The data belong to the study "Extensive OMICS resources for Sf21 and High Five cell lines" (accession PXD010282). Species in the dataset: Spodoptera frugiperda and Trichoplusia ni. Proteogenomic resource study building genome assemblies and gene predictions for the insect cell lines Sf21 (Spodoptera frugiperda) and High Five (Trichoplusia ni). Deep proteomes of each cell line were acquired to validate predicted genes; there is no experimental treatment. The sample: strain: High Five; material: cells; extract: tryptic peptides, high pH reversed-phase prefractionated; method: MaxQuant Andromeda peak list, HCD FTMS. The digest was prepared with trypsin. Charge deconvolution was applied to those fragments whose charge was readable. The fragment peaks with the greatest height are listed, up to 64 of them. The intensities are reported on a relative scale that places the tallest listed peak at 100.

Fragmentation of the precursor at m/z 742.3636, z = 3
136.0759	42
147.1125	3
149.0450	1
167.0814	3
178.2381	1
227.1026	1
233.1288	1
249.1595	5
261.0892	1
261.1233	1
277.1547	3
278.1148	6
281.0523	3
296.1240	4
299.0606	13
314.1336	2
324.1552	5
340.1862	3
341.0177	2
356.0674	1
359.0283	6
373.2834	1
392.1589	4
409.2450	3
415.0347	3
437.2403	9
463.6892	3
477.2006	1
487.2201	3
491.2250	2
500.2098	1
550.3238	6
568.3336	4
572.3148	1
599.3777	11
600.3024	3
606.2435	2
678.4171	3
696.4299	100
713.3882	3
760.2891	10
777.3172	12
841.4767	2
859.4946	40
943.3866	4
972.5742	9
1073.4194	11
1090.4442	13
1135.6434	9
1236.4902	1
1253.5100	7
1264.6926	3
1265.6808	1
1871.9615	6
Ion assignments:
147.1125 → y1 +K
373.2834 → y3 +IL
599.3777 → y5 +PE
696.4299 → y6 +P
859.4946 → y7 +Y
972.5742 → y8 +L
1135.6434 → y9 +Y
1264.6926 → y10 +E
278.1148 → b2 +YN
392.1589 → b3 +N
491.2250 → b4 +V
777.3172 → b7 +DGN
1090.4442 → b10 +PSE
1253.5100 → b11 +Y
678.4171 → y6-H2O
841.4767 → y7-H2O
261.0892 → b2-NH3
760.2891 → b7-NH3
943.3866 → b9-H2O
1073.4194 → b10-NH3
1236.4902 → b11-NH3
227.1026 → int PE
233.1288 → int YP-CO
249.1595 → int YL-CO
261.1233 → int YP
277.1547 → int YL
296.1240 → int PSE-H2O
314.1336 → int PSE
324.1552 → int PPE
340.1862 → int PEI
437.2403 → int PPEI
477.2006 → int PSEY
487.2201 → int YPPE
550.3238 → int PPEIL
136.0759 → imm(Y)
Leading candidate: YNNVDGNPSEYLYPPEILK
Confidence: very high, 99%
Elemental formula: C102H149N23O33 | Theoretical neutral mass: 2224.0688 Da | Explained intensity: 85% | Bond coverage: 12 of 18 | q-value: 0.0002 | From protein: Glucosamine 6-phosphate N-acetyltransferase (LOC113498931, A0A7E5W302) | Precursor neutral mass: 2224.069 Da | Order not shown by the fragments: Y1-N2, D5-N7, P8-S9, P15-E16